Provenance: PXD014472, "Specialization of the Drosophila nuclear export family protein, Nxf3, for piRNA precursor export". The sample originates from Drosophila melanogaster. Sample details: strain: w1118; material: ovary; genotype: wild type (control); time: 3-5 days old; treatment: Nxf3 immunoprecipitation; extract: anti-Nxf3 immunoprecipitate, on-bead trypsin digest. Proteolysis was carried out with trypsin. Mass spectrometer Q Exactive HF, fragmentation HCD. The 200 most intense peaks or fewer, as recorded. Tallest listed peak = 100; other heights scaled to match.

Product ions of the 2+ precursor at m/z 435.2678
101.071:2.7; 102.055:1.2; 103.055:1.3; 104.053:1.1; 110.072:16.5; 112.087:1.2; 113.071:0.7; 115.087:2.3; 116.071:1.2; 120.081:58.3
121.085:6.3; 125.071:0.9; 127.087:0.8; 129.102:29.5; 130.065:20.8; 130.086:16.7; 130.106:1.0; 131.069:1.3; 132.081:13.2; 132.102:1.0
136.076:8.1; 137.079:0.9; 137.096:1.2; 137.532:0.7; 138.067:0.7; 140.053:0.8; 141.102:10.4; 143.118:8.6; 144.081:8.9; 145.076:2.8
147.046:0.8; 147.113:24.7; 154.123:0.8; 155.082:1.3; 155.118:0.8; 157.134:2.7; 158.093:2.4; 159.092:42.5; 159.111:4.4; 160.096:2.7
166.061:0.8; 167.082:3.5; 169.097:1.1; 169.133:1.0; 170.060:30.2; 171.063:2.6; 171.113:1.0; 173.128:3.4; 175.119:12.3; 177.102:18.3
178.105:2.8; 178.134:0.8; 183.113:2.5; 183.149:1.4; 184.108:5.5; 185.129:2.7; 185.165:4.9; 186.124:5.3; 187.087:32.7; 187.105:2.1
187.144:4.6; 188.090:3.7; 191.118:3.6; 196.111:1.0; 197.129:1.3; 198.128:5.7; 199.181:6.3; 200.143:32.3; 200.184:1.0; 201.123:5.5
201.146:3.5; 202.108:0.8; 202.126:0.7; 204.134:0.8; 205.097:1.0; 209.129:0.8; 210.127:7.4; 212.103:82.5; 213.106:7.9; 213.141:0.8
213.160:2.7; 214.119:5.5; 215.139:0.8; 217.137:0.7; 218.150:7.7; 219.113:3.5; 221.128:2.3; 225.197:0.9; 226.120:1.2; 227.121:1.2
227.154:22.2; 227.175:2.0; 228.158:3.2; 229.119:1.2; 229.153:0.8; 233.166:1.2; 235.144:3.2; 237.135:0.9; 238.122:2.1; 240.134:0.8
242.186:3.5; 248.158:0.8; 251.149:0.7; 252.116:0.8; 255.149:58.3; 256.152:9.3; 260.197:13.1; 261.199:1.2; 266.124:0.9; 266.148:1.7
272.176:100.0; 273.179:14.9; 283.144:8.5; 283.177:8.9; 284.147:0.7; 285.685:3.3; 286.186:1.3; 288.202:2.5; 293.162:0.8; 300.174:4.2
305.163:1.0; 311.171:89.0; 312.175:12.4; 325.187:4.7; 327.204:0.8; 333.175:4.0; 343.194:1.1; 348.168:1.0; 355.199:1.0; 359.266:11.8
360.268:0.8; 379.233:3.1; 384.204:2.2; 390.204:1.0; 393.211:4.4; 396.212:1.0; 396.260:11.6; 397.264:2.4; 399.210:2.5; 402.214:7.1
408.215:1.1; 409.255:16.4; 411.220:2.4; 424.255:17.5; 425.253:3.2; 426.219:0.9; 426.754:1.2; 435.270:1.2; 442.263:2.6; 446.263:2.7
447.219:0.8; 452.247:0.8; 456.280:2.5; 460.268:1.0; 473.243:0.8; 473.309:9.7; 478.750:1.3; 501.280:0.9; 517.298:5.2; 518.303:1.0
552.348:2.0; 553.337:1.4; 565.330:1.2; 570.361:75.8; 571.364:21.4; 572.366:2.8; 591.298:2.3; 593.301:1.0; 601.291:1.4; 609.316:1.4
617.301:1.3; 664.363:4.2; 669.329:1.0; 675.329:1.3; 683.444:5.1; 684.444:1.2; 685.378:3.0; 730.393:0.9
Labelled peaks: 147.113 (y1), 260.197 (y2), 359.266 (y3), 473.309 (y4), 570.361 (y5), 285.685 (y5(2+)), 683.444 (y6), 300.174 (b2), 129.102 (y1-H2O), 130.086 (y1-NH3), 242.186 (y2-H2O), 456.280 (y4-NH3), 553.337 (y5-NH3), 272.176 (a2), 426.754 (precursor-NH3(2+)), 311.171 (int(PNV)), 325.187 (int(IPN)), 327.204 (int(NVL)), 424.255 (int(IPNV)), 159.092 (Imm-W), 130.106 (y1-H2O iso1), 160.096 (Imm-W iso1), 261.199 (y2 iso1), 273.179 (a2 iso1), 286.186 (y5(2+) iso1), 312.175 (int(PNV) iso1), 360.268 (y3 iso1), 571.364 (y5 iso1), 572.366 (y5 iso2), 684.444 (y6 iso1)
First choice: WIPNVLK - 0.99
Mods: none
Precursor mass error: +4.6 ppm
Backbone bonds with an ion: 6 of 6
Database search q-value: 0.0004